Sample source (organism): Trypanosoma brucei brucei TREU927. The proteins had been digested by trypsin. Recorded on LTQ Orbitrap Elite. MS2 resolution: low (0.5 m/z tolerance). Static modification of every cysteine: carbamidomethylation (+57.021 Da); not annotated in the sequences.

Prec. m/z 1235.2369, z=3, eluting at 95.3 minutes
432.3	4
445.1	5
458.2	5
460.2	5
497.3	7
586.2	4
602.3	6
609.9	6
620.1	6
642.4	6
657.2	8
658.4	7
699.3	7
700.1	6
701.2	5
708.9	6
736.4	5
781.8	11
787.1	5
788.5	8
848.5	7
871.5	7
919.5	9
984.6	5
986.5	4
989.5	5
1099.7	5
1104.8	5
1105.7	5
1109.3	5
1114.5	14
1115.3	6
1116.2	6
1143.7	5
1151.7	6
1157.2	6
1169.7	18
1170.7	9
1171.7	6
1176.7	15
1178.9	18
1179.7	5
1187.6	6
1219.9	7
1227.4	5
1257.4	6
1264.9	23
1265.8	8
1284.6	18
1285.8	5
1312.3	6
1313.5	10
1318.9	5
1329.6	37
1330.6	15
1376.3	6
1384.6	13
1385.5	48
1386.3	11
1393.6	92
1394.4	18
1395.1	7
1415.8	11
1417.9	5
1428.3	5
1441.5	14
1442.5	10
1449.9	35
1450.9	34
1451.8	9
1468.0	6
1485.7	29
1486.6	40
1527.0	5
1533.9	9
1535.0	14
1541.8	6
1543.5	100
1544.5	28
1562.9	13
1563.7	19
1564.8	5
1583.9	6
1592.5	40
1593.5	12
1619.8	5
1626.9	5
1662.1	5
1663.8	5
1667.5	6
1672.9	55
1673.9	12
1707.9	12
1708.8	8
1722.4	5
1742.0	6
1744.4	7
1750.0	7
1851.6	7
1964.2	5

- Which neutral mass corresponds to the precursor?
  3702.689 Da, obtained as 3 × (m/z − 1.00728).

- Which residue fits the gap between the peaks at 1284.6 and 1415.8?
  For a gap of 131.2, the match is methionine (M), with residue mass 131.0.

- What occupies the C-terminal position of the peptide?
  The residue is arginine (R).

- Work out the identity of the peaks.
  497.3 -> y4, 984.6 -> y8, 1169.7 -> y10, 1284.6 -> y11, 1415.8 -> y12, 1562.9 -> y13, 1114.5 -> y19^2, 1178.9 -> y20^2, 1264.9 -> y22^2, 1393.6 -> y24^2, 1449.9 -> y25^2, 1485.7 -> y26^2, 1592.5 -> y28^2, 1707.9 -> y30^2, 919.5 -> b9, 1176.7 -> b11, 1742.0 -> b16, 1151.7 -> y10-H2O, 1533.9 -> y27-H2O^2, 602.3 -> b6-H2O, 788.5 -> b8-H2O, 1384.6 -> y24-H2O^2 or y24-NH3^2, 1170.7 -> y10 13C, 1285.8 -> y11 13C

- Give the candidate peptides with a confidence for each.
  * MSAACVDAIQEATETYITSVFMDANLCTLHANR	0.99

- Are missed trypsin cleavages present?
  There are none.

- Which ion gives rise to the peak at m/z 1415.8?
  The identity of the m/z 1415.8 peak is y12: the last 12 residues (MDANLCTLHANR), charge 1+.

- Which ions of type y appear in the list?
  y4, y8, y10, y11, y12, y13, y19, y20, y22, y24, y25, y26, y28 and y30.